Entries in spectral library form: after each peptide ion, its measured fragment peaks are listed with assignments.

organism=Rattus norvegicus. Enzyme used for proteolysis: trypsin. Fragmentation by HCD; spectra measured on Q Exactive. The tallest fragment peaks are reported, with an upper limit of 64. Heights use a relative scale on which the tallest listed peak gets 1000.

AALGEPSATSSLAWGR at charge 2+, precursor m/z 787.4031
{147.113, 52}
{155.082, 51}
{157.134, 33}
{159.092, 48} (imm(W))
{171.113, 50} (int(LG))
{175.118, 65} (y(1))
{185.092, 37} (int(PS))
{187.071, 46} (int(GE))
{199.108, 55} (int(EP-28))
{211.144, 34}
{226.118, 70}
{227.103, 70} (int(EP))
{232.139, 60} (y(2))
{234.145, 33}
{242.150, 38} (int(ALG))
{258.108, 68}
{268.165, 38}
{300.155, 88} (int(LGE))
{311.208, 45}
{313.186, 60} (b(4))
{329.146, 93}
{336.164, 56}
{337.149, 32}
{339.202, 39}
{354.177, 47}
{355.160, 62}
{371.192, 50} (int(ALGE))
{382.171, 53}
{383.157, 35}
{397.208, 41} (int(LGEP))
{414.234, 70}
{418.220, 37} (y(3))
{466.241, 39} (y(9)-17(2+))
{489.257, 46} (y(4))
{557.784, 34} (y(11)-18(2+))
{566.792, 139} (y(11)(2+))
{689.371, 37} (y(6))
{693.298, 38}
{714.808, 35}
{767.368, 43}
{776.407, 91} (y(7))
{792.427, 54}
{877.455, 123} (y(8))
{896.408, 48}
{948.474, 92} (y(9))
{949.502, 55}
{966.414, 44}
{991.485, 110}
{1024.472, 105}
{1035.523, 93} (y(10))
{1055.617, 62}
{1062.453, 45}
{1080.457, 37}
{1087.503, 34}
{1114.558, 53} (y(11)-18)
{1123.538, 128}
{1132.573, 1000} (y(11))
{1134.561, 90}
{1175.534, 38}
{1193.552, 34}
{1201.518, 32}
{1236.623, 99}
{1261.614, 38} (y(12))
{1318.639, 140} (y(13))
How sure: 99%

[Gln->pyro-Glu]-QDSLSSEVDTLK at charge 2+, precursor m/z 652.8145
{147.113, 152} (y(1))
{162.091, 37}
{167.019, 38}
{173.128, 157} (int(SL-28))
{183.112, 63} (int(SL-18))
{183.149, 30}
{199.071, 44} (a(2))
{199.180, 118}
{201.123, 108} (int(SL))
{207.113, 134}
{215.139, 34} (int(TL))
{217.080, 71} (int(SE))
{227.066, 31} (b(2))
{227.175, 77}
{235.108, 35}
{260.196, 130} (y(2))
{270.145, 38} (int(SLS-18))
{274.119, 36}
{284.123, 68}
{286.102, 85} (a(3))
{288.155, 40} (int(SLS))
{295.103, 77}
{296.087, 44} (b(3)-18)
{301.150, 32}
{313.113, 36}
{314.098, 100} (b(3))
{316.150, 71} (int(DSL))
{334.140, 97}
{340.186, 37}
{352.150, 38}
{361.244, 246} (y(3))
{381.176, 263}
{399.186, 217} (a(4))
{409.170, 118} (b(4)-18)
{427.182, 153} (b(4))
{476.270, 230} (y(4))
{486.223, 31}
{486.293, 90}
{496.203, 146} (b(5)-18)
{512.269, 33}
{514.214, 267} (b(5))
{529.300, 39}
{575.339, 234} (y(5))
{583.234, 73} (b(6)-18)
{601.246, 38} (b(6))
{619.254, 39}
{697.388, 37}
{704.381, 200} (y(6))
{781.408, 39}
{782.402, 41}
{785.357, 32}
{791.412, 622} (y(7))
{825.403, 36}
{842.421, 94}
{860.430, 110} (y(8)-18)
{878.274, 38}
{878.446, 1000} (y(8))
{925.471, 39}
{948.427, 96}
{1013.477, 31}
{1061.510, 87}
{1069.520, 87}
{1100.661, 30}
{1156.533, 30}
How sure: 99%

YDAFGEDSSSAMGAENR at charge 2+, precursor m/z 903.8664
{145.607, 19}
{145.617, 21}
{159.077, 19} (int(SA))
{175.118, 106} (y(1))
{187.072, 67} (int(DA))
{191.117, 102} (int(AF-28))
{205.097, 63} (int(FG))
{217.098, 20}
{219.113, 57} (int(AF))
{233.092, 89}
{251.102, 147} (a(2))
{272.135, 24} (y(2)-17)
{276.133, 20} (int(AFG))
{279.065, 18}
{279.097, 794} (b(2))
{289.161, 220} (y(2))
{302.099, 49} (int(GED))
{304.130, 16}
{305.115, 19}
{316.128, 20}
{334.140, 109} (int(DAF))
{336.121, 20}
{350.134, 640} (b(3))
{350.176, 21}
{362.135, 18}
{391.162, 20} (int(DAFG))
{418.205, 98} (y(3))
{449.164, 88} (int(FGED))
{451.199, 67}
{452.183, 24}
{469.205, 74} (a(4))
{489.243, 68} (y(4))
{497.202, 22} (b(4))
{520.204, 50}
{536.204, 24}
{546.262, 423} (y(5))
{677.303, 311} (y(6))
{677.409, 16}
{720.295, 18} (y(14)-18(2+))
{729.306, 17} (y(14)(2+))
{741.491, 38}
{748.339, 240} (y(7))
{775.463, 277}
{798.295, 19} (b(7))
{835.372, 329} (y(8))
{922.403, 355} (y(9))
{923.395, 133}
{973.404, 18}
{991.426, 20} (y(10)-18)
{992.421, 39}
{1009.435, 539} (y(10))
{1041.536, 17}
{1106.453, 20} (y(11)-18)
{1124.461, 580} (y(11))
{1156.647, 64}
{1235.494, 18} (y(12)-18)
{1253.506, 224} (y(12))
{1292.527, 87}
{1293.518, 90}
{1310.525, 1000} (y(13))
{1457.598, 200} (y(14))
{1459.613, 61}
{1528.641, 72} (y(15))
{1643.667, 17} (y(16))
How sure: 99%

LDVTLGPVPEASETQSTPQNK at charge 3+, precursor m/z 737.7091
{147.113, 137} (y(1))
{155.082, 117} (int(GP))
{157.134, 105}
{159.091, 92}
{159.113, 131}
{169.097, 92}
{169.133, 209} (int(PV-28))
{185.128, 144}
{187.108, 115}
{197.128, 122} (int(PV))
{199.108, 119} (int(TP))
{201.123, 181} (a(2))
{226.119, 142} (int(PQ))
{227.102, 301} (int(PE))
{229.118, 193} (b(2))
{240.134, 128}
{254.150, 99} (int(GPV))
{256.129, 107}
{261.155, 232} (y(2))
{268.166, 112} (int(LGP))
{298.140, 363} (int(PEA))
{314.171, 156}
{315.203, 178}
{328.188, 99} (b(3))
{385.172, 102} (int(PEAS))
{403.230, 92}
{411.221, 237} (b(4)-18)
{425.240, 132}
{429.236, 127} (b(4))
{469.235, 129} (y(4)-17)
{477.756, 92}
{478.257, 117}
{486.266, 1000} (y(4))
{513.774, 96}
{524.308, 153} (b(5)-18)
{587.311, 229} (y(5))
{599.341, 118} (b(6))
{663.381, 114}
{674.346, 363} (y(6))
{681.833, 110}
{687.345, 183}
{688.342, 184}
{690.823, 102}
{699.829, 131} (y(13)-18(2+))
{708.831, 332} (y(13)(2+))
{767.451, 241}
{775.369, 159}
{779.364, 151}
{785.380, 149} (y(7)-17)
{802.406, 124} (y(7))
{878.436, 232}
{892.426, 101}
{903.454, 372} (y(8))
{917.468, 345}
{967.451, 117}
{975.477, 190}
{991.517, 95}
{1048.508, 214}
{1078.509, 199}
{1119.520, 140} (y(10))
{1177.575, 94}
{1190.557, 122} (y(11))
{1191.571, 131} (y(11) M+1)
{1416.656, 262} (y(13))
How sure: 99%